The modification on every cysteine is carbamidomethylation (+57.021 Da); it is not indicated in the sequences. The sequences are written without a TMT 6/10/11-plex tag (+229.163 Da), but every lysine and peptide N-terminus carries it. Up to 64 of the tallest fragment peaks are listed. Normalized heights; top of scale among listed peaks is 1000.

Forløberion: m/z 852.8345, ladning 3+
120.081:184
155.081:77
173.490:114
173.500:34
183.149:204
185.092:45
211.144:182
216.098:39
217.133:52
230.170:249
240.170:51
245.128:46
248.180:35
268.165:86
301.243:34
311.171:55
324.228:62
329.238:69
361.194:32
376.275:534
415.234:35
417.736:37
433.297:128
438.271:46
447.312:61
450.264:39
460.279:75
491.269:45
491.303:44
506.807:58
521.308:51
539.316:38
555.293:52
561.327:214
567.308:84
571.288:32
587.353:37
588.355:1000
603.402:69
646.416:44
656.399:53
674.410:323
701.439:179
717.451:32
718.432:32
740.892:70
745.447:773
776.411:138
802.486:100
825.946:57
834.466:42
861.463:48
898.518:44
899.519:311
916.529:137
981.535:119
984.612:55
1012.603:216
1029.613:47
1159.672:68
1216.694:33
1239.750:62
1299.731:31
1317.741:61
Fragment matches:
588.355: y3
745.447: b5
376.275: y1
674.410: b4
899.519: b7
230.170: whole tag
1012.603: b8
561.327: b3
183.149: int PL-CO
120.081: imm(F)
211.144: int PL
701.439: y4
916.529: y6
802.486: y5
268.165: int PGL
155.081: int PG
460.279: b2
329.238: b1
1159.672: b9
1239.750: y9
324.228: int PLL
1317.741: b11
984.612: a8
656.399: b4-H2O
1029.613: y7
438.271: int PLLN
898.518: y6-H2O
491.303: y2
646.416: a4
216.098: int NT
539.316: int PLLNT
415.234: int PGLF
301.243: a1
1216.694: b10
717.451: a5
1299.731: b11-H2O
Rank 1: VMTIAPGLFGTPLLNTLPDK
Probability: 99%
Modified residues: only the fixed ones | Calculated mass: 2555.4803 Da | Error: +0.6 ppm | Organism: Sus scrofa | Measured neutral mass: 2555.482 Da

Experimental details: The specimen is from Sus scrofa domesticus. Sample details: strain: Large White; material: myocardial tissue. Cleaved with trypsin. Instrument used: Orbitrap Fusion. Fragmentation used: HCD.